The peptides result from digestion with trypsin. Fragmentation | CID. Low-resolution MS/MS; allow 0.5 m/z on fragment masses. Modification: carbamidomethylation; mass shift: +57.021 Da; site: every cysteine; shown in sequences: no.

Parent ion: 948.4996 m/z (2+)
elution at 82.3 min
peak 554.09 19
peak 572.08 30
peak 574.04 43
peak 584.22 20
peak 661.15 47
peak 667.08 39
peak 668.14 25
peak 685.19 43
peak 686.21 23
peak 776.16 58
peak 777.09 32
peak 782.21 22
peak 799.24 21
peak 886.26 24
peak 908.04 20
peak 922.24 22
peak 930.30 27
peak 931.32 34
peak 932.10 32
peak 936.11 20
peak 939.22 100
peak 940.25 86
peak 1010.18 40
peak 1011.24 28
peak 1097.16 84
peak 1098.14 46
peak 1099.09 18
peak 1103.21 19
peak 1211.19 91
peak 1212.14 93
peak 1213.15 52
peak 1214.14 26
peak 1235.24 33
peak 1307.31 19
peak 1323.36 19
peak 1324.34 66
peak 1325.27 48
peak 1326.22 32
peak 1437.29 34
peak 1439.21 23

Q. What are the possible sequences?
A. TPLFLLNSAYDSWQIK
Confidence: 0.99

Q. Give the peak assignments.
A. y10 at 1211.19; y9 at 1097.16; y11 at 1324.34; y6 at 776.16; y11+i at 1325.27; y5 at 661.15; y9+i at 1098.14; y4 at 574.04; b6 at 685.19; y8 at 1010.18; b6-H2O at 667.08; y12 at 1437.29; b11 at 1235.24; y6+i at 777.09; b5 at 572.08; y8+i at 1011.24; b8 at 886.26; b6+i at 686.21; b7-NH3 at 782.21; y7-NH3 at 922.24; b7 at 799.24; y11-NH3 at 1307.31; b5-H2O at 554.09; b10-NH3 at 1103.21

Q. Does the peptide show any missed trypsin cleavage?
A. Zero.

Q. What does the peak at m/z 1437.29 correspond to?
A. Ion: y12. m/z: 1437.29. Corresponds to the last 12 residues (LLNSAYDSWQIK), charge 1+.